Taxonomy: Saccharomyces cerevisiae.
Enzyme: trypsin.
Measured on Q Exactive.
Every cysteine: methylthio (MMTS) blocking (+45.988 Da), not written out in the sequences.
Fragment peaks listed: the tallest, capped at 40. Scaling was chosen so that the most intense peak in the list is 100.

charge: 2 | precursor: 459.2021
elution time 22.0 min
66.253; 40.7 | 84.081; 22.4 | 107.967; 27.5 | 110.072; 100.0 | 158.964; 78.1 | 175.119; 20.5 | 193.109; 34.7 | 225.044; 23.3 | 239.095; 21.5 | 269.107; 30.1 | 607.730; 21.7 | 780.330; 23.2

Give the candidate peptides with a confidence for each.
1. HMTPM[Oxidation]ER (95%)

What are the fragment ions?
110.072 H immonium, 175.119 y1, 269.107 b2, 780.330 y6